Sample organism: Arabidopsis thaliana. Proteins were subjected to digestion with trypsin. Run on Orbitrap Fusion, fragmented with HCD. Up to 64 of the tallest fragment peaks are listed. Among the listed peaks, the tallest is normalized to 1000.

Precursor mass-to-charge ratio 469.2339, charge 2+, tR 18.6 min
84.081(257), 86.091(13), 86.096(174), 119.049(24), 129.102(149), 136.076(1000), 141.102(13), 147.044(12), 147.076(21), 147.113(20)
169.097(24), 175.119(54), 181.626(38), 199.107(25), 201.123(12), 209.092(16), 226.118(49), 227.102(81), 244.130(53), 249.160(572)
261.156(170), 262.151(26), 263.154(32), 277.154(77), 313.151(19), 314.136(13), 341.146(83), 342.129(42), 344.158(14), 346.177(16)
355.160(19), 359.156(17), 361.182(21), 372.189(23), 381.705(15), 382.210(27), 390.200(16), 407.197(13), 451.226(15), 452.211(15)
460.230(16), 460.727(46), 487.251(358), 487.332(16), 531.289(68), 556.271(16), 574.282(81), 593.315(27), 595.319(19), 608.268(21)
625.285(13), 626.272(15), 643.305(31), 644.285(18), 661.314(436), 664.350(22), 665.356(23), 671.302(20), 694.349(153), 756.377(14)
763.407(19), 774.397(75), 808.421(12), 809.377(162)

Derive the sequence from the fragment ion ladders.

The precursor's neutral mass is 936.453 Da, given m/z 469.2339 and charge 2+.

y series, reading in from the C-terminus, initial value water plus a proton (19.018):
y1 147.113: +128.095 = K
y2 261.156: +114.043 = N
y3 390.200: +129.044 = E
y4 487.251: +97.051 = P
y5 574.282: +87.031 = S
y6 661.314: +87.032 = S
y7 774.397: +113.083 = L/I
Delta mass, final y ion to intact peptide (MH+): 163.06 = Y

Calculated mass 936.455 Da; matched peptide YLSSPENK. Telling L from I takes more than these masses.

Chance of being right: 0.99
Labelled peaks:
84.081 imm. K-NH3
86.096 imm. L/I
129.102 y1-H2O
136.076 imm. Y
147.113 y1
199.107 internal-PE-CO
201.123 internal-LS
209.092 internal-PE-H2O
227.102 internal-PE
244.130 y4²⁺
249.160 a2
261.156 y2
277.154 b2
314.136 internal-SPE
341.146 internal-PEN
346.177 b3-H2O
372.189 y3-H2O
390.200 y3
460.230 parent-H2O²⁺
460.727 parent-NH3²⁺
487.251 y4
556.271 y5-H2O
574.282 y5
643.305 y6-H2O
644.285 y6-NH3
661.314 y6
774.397 y7